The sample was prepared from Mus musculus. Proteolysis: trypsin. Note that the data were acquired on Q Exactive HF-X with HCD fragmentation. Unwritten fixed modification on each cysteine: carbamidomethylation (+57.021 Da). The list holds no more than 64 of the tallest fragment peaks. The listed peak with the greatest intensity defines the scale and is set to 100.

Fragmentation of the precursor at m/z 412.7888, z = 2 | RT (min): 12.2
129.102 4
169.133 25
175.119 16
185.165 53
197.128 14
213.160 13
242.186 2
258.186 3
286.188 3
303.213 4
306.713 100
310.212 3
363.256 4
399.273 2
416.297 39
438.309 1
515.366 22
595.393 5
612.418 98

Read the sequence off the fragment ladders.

A precursor at m/z 412.7888 with charge 2+ means a neutral mass of 823.563 Da.

From the C-terminus, the y series, with water plus one proton (19.018) as its origin:
y1 175.119: +156.101 = R
y2 303.213: +128.094 = K
y3 416.297: +113.084 = L/I
y4 515.366: +99.069 = V
y5 612.418: +97.052 = P
MH+ minus the last y ion: 212.15 = a gap consistent with L/I + V

Take a proton (1.007) as the start and read the b series from the N-terminus:
b2 213.160: +212.153 = a gap consistent with L/I + V
b3 310.212: +97.052 = P

These singly charged ions give only part of the sequence: <gap 212.153>PVLKR. I and L are not distinguished.

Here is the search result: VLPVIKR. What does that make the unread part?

212.153 Da is VL, whose residues add up to 212.152.
Calculated mass 823.564 Da; observed 823.563 Da.

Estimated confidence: near certain, 99%
Ions assigned: [(169.133, "internal PV-CO"), (175.119, "y1+"), (185.165, "a2+"), (197.128, "internal PV"), (213.160, "b2+"), (242.186, "internal IK"), (258.186, "y4++"), (286.188, "y2-NH3+"), (303.213, "y2+"), (306.713, "y5++"), (310.212, "b3+"), (363.256, "y6++"), (399.273, "y3-NH3+"), (416.297, "y3+"), (438.309, "internal PVIK"), (515.366, "y4+"), (595.393, "y5-NH3+"), (612.418, "y5+")]